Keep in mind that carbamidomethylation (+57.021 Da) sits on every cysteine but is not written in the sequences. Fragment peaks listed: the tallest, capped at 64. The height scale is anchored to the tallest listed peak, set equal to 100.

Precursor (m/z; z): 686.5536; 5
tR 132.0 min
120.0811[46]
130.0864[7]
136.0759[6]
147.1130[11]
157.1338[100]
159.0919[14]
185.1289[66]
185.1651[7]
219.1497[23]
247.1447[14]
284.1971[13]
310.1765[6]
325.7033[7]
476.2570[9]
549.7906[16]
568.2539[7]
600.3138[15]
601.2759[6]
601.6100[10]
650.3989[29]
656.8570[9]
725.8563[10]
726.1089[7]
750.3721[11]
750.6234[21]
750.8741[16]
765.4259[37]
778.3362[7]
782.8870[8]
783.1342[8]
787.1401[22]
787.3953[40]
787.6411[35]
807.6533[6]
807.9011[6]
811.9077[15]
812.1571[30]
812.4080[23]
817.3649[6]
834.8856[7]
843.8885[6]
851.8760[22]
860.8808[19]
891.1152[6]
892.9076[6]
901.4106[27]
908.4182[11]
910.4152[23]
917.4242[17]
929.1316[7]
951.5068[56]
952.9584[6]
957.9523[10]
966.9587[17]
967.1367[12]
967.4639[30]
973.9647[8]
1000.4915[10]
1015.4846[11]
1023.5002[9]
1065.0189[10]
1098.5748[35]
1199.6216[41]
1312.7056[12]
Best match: ALVFVDNHDNQRGHGAGGASILTFWDARLYK
ID confidence: 90%
Modifications: none
Molecular formula: C154H230N46O44
Precursor mass error: +4.1 ppm
Backbone bonds with an ion: 11 of 30
Neutral mass: 3427.732 Da
Order not shown by the fragments: A1-L2, F4-V5, D6-I21, A27-L29
Ions assigned:
120.0811[46] immonium F
130.0864[7] y1-17
136.0759[6] immonium Y
147.1130[11] y1
157.1338[100] a2
159.0919[14] immonium W
185.1289[66] b2
185.1651[7] n/a
219.1497[23] internal VF-28
247.1447[14] internal VF
284.1971[13] b3
310.1765[6] y2
325.7033[7] y5(2+)
476.2570[9] y7(2+)
549.7906[16] y8(2+)
568.2539[7] n/a
600.3138[15] y9(2+)
601.2759[6] n/a
601.6100[10] n/a
650.3989[29] y5
656.8570[9] y10(2+)
725.8563[10] n/a
726.1089[7] n/a
750.3721[11] n/a
750.6234[21] n/a
750.8741[16] n/a
765.4259[37] y6
778.3362[7] n/a
782.8870[8] n/a
783.1342[8] n/a
787.1401[22] n/a
787.3953[40] n/a
787.6411[35] n/a
807.6533[6] n/a
807.9011[6] n/a
811.9077[15] n/a
812.1571[30] n/a
812.4080[23] n/a
817.3649[6] n/a
834.8856[7] n/a
843.8885[6] n/a
851.8760[22] n/a
860.8808[19] n/a
891.1152[6] n/a
892.9076[6] n/a
901.4106[27] n/a
908.4182[11] n/a
910.4152[23] n/a
917.4242[17] n/a
929.1316[7] n/a
951.5068[56] y7
952.9584[6] n/a
957.9523[10] n/a
966.9587[17] n/a
967.1367[12] y26(3+)
967.4639[30] y26(3+) iso1
973.9647[8] n/a
1000.4915[10] n/a
1015.4846[11] n/a
1023.5002[9] n/a
1065.0189[10] n/a
1098.5748[35] y8
1199.6216[41] y9
1312.7056[12] y10

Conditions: The sample comes from Homo sapiens. Recorded for this sample: material: stimulated saliva; extract: LysC and trypsin digest; method: nano-LC C18 reversed phase, Q Exactive HF, top12 DDA HCD. Protein cleavage by trypsin. Ions fragmented via HCD.